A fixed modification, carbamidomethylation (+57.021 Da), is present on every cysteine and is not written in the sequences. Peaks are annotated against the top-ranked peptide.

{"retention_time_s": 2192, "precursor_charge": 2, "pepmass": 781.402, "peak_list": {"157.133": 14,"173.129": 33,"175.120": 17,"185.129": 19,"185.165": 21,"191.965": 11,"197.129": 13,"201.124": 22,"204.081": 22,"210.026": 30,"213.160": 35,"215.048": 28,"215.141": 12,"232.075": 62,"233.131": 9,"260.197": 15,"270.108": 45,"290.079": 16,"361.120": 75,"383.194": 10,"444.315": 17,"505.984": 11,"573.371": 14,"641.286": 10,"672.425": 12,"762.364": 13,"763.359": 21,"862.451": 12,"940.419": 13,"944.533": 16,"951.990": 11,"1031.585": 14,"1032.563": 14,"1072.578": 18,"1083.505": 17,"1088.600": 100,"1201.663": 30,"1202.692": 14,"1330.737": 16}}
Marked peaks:
1088.600	y11
361.120	b3
232.075	b2
1201.663	y12
204.081	a2
185.129	AL internal
444.315	y4
1330.737	y13
944.533	y9
290.079	CE internal
260.197	y2
573.371	y5
1031.585	y10
157.133	AL-28 internal
672.425	y6
First choice: ACEIGSSNAVEALIK (confidence 99%)
Mods: only the fixed ones
Formula: C65H112N18O24S
Calculated monoisotopic mass: 1560.7818 Da
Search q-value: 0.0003
Source protein: Ankycorbin (RAI14, Q9P0K7)
Location: 192-206
Organism: Homo sapiens
Measured neutral mass: 1560.789 Da
Residues whose order the peaks leave open: A1-C2, S7-A9, A12-L13, I14-K15

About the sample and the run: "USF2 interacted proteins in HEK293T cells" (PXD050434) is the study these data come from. Origin (species): Homo sapiens. Sample conditions: strain: HEK293T; material: cells; genotype: overexpression of GFP-USF2; treatment: GFP-Trap pull-down (bait GFP-USF2); extract: GFP-Trap eluate. Cleaved with trypsin. Run on Orbitrap Exploris 240, fragmented with HCD.